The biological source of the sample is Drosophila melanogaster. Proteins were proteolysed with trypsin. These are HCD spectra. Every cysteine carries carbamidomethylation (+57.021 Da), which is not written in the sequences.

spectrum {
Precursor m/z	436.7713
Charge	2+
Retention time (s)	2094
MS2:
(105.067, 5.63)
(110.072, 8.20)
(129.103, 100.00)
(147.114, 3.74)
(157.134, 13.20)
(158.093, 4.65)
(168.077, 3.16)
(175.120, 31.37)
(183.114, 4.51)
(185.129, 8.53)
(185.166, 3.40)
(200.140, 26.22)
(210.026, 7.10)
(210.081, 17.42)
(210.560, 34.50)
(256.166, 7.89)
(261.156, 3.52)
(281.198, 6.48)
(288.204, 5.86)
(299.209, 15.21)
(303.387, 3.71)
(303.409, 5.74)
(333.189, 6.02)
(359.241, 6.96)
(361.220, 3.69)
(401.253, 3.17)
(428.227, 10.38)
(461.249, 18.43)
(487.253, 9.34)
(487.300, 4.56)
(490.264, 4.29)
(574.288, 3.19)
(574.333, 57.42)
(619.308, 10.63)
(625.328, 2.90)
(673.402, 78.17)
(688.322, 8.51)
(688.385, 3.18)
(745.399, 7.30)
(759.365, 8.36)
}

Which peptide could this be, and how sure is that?
AKVIQSAR
Probability correct: 99%

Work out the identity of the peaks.
mz,ion
158.093,y1-NH3+
175.120,y1+
183.114,b2-NH3+
200.140,b2+
281.198,b3-H2O+
299.209,b3+
333.189,y3+
401.253,y7++
461.249,y4+
574.333,y5+
673.402,y6+

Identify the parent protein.
NADH dehydrogenase [ubiquinone] 1 alpha subcomplex subunit 8 (CG3683-RA, B3DML8), residues 156 to 163; it is shared, with other genes numbering 1.